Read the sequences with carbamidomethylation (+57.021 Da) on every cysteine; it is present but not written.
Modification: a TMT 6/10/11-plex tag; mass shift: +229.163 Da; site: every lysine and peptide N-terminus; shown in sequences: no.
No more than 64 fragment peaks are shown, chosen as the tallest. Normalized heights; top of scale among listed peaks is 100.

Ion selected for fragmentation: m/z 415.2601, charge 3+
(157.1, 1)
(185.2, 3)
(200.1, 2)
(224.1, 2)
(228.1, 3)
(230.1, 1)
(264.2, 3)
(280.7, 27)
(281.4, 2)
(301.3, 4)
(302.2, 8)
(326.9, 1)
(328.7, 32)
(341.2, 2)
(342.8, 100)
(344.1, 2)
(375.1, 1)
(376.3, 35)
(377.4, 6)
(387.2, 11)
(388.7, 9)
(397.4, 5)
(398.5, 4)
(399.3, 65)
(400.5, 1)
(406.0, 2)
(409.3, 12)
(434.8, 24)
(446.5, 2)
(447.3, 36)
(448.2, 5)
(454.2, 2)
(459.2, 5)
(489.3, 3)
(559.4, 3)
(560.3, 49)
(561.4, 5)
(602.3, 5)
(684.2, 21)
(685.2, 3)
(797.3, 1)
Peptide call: VPEEALK [long shot] / LDPELAK [long shot]
Measured neutral mass: 1242.758 Da
Explained peaks, assuming the first: {"y3²⁺": 280.7, "a1": 301.3, "b4²⁺": 342.8, "y1": 376.3, "y1 M+1": 377.4, "b6²⁺": 434.8, "y2": 489.3, "y3": 560.3, "y3 M+1": 561.4, "b4": 684.2, "b4 M+1": 685.2}

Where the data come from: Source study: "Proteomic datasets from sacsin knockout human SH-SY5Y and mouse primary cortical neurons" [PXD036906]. Sample origin: Mus musculus. Protein cleavage by trypsin. The method of fragmentation was CID. Fragment tolerance: 0.5 m/z.